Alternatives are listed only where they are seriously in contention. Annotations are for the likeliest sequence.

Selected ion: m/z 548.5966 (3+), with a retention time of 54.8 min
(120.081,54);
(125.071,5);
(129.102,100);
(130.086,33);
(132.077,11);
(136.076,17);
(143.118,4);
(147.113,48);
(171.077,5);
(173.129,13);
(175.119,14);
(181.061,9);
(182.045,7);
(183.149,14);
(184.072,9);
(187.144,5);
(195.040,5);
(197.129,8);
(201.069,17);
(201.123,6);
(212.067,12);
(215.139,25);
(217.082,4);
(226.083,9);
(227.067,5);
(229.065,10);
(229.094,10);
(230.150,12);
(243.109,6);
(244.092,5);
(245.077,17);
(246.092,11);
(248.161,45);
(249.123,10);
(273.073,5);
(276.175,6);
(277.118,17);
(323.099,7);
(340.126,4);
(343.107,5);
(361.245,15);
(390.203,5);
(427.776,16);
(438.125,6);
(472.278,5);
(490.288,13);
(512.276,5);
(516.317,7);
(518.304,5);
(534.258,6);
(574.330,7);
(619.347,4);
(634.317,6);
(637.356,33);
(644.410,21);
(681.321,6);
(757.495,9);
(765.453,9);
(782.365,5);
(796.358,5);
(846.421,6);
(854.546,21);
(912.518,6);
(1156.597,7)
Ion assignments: 147.113 [y1], 248.161 [y2], 361.245 [y3], 490.288 [y4], 637.356 [y5], 765.453 [y6], 912.518 [y7], 1156.597 [y9], 246.092 [b2], 129.102 [y1-H2O], 130.086 [y1-NH3], 230.150 [y2-H2O], 472.278 [y4-H2O], 619.347 [y5-H2O], 512.276 [y8-H2O++], 634.317 [y10-NH3++], 229.065 [b2-NH3], 343.107 [b3-NH3], 390.203 [internal-FEI], 120.081 [Imm-F]
Match: MNNQDEFKFEITK (99%)
Chemical formula: C72H110N18O24S; Precursor error: +1.1 ppm; Intensity explained: 51%; Cleavages seen: 9 of 12; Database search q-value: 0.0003; Protein match: Transcriptional coactivator p15 (PC4) C-terminal domain-containing protein (TDE_2571, Q73K20); Protein positions: 1-13; Species: Treponema denticola; Neutral mass: 1642.768 Da; Order taken from the database: M1-N2, N3-Q4, D5-E6

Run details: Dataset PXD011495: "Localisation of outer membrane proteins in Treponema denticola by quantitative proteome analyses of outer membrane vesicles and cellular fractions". Sample: Treponema denticola ATCC 35405. Protease used: trypsin. Precursors were fragmented using HCD; instrument: Q Exactive.